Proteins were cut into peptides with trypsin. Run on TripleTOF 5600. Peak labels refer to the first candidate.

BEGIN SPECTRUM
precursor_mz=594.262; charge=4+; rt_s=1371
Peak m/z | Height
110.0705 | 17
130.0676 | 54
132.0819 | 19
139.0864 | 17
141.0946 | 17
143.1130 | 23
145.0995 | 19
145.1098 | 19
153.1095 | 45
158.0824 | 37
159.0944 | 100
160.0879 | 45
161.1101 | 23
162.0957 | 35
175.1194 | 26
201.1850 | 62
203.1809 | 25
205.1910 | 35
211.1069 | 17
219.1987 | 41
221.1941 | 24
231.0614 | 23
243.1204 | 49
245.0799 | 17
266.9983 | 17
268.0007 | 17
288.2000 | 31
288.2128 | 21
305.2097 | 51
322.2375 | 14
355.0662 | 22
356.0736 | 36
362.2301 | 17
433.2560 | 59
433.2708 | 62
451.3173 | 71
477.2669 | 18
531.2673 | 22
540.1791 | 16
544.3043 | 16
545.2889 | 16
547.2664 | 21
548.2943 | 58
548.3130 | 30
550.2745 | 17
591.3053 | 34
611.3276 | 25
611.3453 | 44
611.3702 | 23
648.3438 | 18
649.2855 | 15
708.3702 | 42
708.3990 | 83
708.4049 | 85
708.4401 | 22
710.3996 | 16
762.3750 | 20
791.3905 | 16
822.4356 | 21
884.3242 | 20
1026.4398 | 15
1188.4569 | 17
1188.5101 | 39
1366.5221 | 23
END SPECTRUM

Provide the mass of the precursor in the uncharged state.
It comes to 2373.019 Da, via (m/z − 1.00728) × 4.

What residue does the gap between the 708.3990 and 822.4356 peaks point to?
The residue matching the gap of 114.0366 is asparagine (N), residue mass 114.0429.

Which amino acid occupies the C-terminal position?
Lysine [K].

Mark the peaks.
imm W = 159.0944 | tag ion = 305.2097 | b1 = 433.2708 | y1 = 451.3173 | b2-NH3 = 531.2673 | b2 = 548.2943 | y2 = 611.3453 | y3 = 708.3990 | b4 = 791.3905 | y4 = 822.4356 | b9 = 1366.5221

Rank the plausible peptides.
[iTRAQ8plex]-QDENDDDDDWNPC[Carbamidomethyl]K[iTRAQ8plex] [0.99]

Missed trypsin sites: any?
The peptide contains none.

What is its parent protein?
Importin N-terminal domain-containing protein (KPNB1, A0ABI7XTL7), residues 333 to 346.

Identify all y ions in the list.
y1, y2, y3 and y4.